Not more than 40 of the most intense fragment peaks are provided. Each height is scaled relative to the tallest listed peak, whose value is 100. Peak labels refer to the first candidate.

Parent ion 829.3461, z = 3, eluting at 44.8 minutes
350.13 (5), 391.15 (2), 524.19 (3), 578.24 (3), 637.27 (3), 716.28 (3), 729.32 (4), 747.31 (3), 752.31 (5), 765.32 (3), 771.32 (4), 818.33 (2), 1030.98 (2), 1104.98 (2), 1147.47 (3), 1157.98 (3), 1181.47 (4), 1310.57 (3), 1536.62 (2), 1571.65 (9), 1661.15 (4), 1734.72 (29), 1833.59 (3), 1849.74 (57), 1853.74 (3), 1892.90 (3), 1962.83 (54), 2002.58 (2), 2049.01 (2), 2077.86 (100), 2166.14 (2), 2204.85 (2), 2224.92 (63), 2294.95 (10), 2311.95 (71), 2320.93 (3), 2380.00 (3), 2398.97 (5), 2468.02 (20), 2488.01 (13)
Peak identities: y5 = 747.31 | y11 = 1571.65 | y12 +Y = 1734.72 | y13 +D = 1849.74 | y14 +L = 1962.83 | y15 +D = 2077.86 | y16 +F = 2224.92 | y17 +S = 2311.95 | y17^3+ = 771.32 | y18 +S = 2398.97 | b5 = 524.19 | b6 +L = 637.27 | b7 +D = 752.31 | y5-H2O = 729.32 | y17-NH3 = 2294.95 | y17-H2O^2+ = 1147.47 | b4-H2O = 391.15 | internal-SFD = 350.13
Peptide candidates: {"SSSFDLDYDFQRDYYDRMY": 0.99}
Elemental formula: C111H148N26O38S
Precursor mass error: -0.2 ppm
Matched intensity: 83%
Backbone bonds with an ion: 9 of 18
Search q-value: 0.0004
Protein's organism: Homo sapiens
Residues whose order the peaks leave open: D9-Y14, Y15-Y19

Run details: Source species: Homo sapiens. The sample: material: pleural effusion cells; clinical group: epithelioid malignant pleural mesothelioma; extract: HLA class I peptides (W6/32 immunoprecipitation). Protease treatment was omitted before the peptides were measured. These spectra were measured on Bruker Daltonics timsTOF series.